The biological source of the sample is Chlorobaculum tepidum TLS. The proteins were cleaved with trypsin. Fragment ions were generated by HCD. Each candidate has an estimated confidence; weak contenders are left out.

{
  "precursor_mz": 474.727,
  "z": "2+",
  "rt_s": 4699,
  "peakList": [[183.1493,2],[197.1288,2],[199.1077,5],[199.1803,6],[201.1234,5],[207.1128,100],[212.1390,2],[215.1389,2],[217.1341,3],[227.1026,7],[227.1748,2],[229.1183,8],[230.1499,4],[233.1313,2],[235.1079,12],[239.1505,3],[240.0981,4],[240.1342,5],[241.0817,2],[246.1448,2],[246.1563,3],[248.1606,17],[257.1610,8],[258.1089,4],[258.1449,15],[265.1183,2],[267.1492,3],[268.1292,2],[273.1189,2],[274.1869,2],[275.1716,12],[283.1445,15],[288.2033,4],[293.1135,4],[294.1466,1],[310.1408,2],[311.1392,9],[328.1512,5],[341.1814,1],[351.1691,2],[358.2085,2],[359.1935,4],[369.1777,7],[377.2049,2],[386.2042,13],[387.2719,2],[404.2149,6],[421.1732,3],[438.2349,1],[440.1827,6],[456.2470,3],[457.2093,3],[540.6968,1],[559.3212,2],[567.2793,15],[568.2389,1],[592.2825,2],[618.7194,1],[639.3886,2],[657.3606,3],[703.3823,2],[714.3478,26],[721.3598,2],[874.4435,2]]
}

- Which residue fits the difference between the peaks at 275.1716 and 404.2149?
  Measured gap 129.0433 versus residue mass 129.0426: a match to glutamate (E).

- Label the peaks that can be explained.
  275.1716 (y2) | 404.2149 (y3) | 567.2793 (y4) | 714.3478 (y5) | 235.1079 (b2) | 257.1610 (y2-H2O) | 258.1449 (y2-NH3) | 386.2042 (y3-H2O) | 207.1128 (a2) | 240.0981 (EQ-H2O internal) | 258.1089 (EQ internal) | 265.1183 (YE-CO internal) | 283.1445 (FY-CO internal) | 293.1135 (YE internal) | 311.1392 (FY internal) | 421.1732 (YEQ internal) | 440.1827 (FYE internal) | 568.2389 (FYEQ internal)

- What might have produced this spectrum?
  SFFYEQK
Confidence: 0.98